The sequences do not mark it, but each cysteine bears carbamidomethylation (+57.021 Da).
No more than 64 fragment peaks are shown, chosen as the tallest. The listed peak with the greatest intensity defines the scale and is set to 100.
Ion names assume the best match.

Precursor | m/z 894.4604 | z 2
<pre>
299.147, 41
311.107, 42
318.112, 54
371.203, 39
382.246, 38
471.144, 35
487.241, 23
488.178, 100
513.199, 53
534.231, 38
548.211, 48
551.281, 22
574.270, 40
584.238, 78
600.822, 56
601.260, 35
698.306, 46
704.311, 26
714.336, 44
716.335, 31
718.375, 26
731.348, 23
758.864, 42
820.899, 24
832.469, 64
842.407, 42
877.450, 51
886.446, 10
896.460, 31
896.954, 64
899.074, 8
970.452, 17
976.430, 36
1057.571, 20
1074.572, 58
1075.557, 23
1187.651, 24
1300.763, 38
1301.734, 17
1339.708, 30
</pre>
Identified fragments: b5-NH3 at 471.144; b5 at 488.178; b6-NH3 at 584.238; b6 at 601.260; b7 at 714.336; y8 at 832.469; b8 at 842.407; y10-NH3 at 1057.571; y10 at 1074.572; y11 at 1187.651; y12 at 1300.763
Possible peptides:
* DSNGNILQNGDTVTLVK	0.90
Modified residues: none
Calculated monoisotopic mass: 1786.9061 Da
Precursor mass error: +0.1 ppm
Bond coverage: 5 of 16
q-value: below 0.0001
Source protein: PhnA protein-like protein (Fjoh_4456, A5FBG1)
Position in protein: 128-144
Protein's organism: Flavobacterium johnsoniae
Residues whose order the peaks leave open: D1-N5, G10-K17

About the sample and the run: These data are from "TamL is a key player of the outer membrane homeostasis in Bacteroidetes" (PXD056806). This sample is of Flavobacterium johnsoniae origin. The sample: medium: CYE medium. Digestion protease: trypsin. The spectra were recorded on timsTOF Pro.